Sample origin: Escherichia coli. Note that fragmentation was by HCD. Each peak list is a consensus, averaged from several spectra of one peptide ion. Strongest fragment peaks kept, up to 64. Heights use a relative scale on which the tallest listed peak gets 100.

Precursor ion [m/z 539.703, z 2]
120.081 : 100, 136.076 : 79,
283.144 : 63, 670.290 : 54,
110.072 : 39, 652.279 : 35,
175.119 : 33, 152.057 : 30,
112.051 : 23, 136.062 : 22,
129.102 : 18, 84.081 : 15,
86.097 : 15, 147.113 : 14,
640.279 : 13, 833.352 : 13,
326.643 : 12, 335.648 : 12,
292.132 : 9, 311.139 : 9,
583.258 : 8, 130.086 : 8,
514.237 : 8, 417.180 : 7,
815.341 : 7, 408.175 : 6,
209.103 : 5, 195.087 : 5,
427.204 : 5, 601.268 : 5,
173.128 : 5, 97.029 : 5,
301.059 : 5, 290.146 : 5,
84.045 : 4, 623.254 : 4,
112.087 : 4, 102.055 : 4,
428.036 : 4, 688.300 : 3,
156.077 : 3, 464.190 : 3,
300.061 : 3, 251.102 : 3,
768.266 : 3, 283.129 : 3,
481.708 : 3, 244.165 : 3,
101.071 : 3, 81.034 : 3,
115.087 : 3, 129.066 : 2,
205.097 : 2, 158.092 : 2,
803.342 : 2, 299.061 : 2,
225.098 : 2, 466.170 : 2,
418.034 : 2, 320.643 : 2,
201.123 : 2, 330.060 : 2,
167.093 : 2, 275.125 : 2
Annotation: imm. H = 110.072 | imm. R-NH3 = 112.087 | imm. F = 120.081 | imm. Y = 136.076 | y(1)-NH3 = 158.092 | y(1) = 175.119 | internal SH = 225.098 | a(2) = 283.144 | y(2) = 290.146 | y(5)-H2O++ = 292.132 | b(2) = 311.139 | y(6)-H3PO4++ = 335.648 | y(7)-H3PO4++ = 417.180 | y(3) = 427.204 | y(7)++ = 466.170 | y(4) = 514.237 | y(5)-H2O = 583.258 | y(5) = 601.268 | y(6)-H3PO4 = 670.290 | y(6) = 768.266 | y(7)-H3PO4 = 833.352
Shortlist:
* FYS(+79.97)SSHDR, tentative
* FYSS(+79.97)SHDR, tentative
Source protein: Adenylate cyclase (cyaA, P00936)